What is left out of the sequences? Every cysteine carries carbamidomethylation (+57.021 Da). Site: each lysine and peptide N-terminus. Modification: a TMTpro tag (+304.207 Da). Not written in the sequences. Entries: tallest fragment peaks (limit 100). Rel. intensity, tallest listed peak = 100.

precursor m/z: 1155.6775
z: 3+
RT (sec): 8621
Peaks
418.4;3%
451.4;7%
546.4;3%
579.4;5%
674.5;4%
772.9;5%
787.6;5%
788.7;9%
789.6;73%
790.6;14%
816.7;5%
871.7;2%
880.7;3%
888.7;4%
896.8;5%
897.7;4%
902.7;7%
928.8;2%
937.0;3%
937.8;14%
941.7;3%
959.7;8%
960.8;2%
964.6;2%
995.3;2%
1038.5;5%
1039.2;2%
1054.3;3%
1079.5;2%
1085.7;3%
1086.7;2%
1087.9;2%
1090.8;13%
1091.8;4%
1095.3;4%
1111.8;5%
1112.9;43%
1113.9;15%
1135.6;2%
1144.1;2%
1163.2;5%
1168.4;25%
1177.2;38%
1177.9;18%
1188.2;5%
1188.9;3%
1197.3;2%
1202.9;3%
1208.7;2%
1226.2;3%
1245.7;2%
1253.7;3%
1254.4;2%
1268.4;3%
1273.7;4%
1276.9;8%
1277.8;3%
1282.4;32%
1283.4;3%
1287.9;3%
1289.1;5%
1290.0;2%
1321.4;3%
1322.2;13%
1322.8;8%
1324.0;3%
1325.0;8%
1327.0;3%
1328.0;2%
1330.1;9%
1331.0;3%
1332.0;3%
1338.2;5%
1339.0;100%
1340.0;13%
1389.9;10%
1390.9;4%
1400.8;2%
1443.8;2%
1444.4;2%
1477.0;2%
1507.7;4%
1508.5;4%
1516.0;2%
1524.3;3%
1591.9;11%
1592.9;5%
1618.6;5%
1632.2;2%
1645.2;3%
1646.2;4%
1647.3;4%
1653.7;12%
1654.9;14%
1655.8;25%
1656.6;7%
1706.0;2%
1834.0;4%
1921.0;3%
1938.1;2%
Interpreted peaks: 418.4 (b_1) | 451.4 (y_1) | 546.4 (b_2) | 579.4 (y_2) | 674.5 (b_3) | 787.6 (b_4) | 789.6 (y_4) | 790.6 (y_4 iso1) | 816.7 (y_9(2+)) | 871.7 (b_5-17) | 880.7 (y_10(2+)) | 888.7 (b_5) | 902.7 (y_5) | 937.8 (y_11(2+)) | 941.7 (b_6-18) | 959.7 (b_6) | 960.8 (b_6 iso1) | 995.3 (y_12(2+)) | 1090.8 (b_7) | 1091.8 (b_7 iso1) | 1095.3 (y_14(2+)) | 1112.9 (y_7) | 1113.9 (y_7 iso1) | 1168.4 (b_15-18(2+)) | 1177.2 (b_15(2+)) | 1276.9 (b_8) | 1277.8 (b_8 iso1) | 1282.4 (b_17(2+)) | 1330.1 (b_18-18(2+)) | 1339.0 (b_18(2+)) | 1389.9 (b_9) | 1390.9 (b_9 iso1) | 1477.0 (b_10) | 1591.9 (b_11) | 1592.9 (b_11 iso1) | 1632.2 (y_9) | 1706.0 (b_12) | 1834.0 (b_13) | 1921.0 (b_14)
Leading candidate: LQQLTAMWLSDNQSKPLIPLQK - high, 99%
Explained intensity: 64%
Organism: Homo sapiens
Precursor neutral mass: 3464.011 Da

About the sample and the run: This sample is of Homo sapiens origin. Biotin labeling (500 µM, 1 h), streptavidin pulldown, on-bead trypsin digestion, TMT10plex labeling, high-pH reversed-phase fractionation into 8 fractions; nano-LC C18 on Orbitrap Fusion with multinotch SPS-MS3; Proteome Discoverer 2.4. Digested with trypsin. Fragmentation by CID; spectra measured on Orbitrap Fusion. Low-resolution MS/MS; allow 0.5 m/z on fragment masses.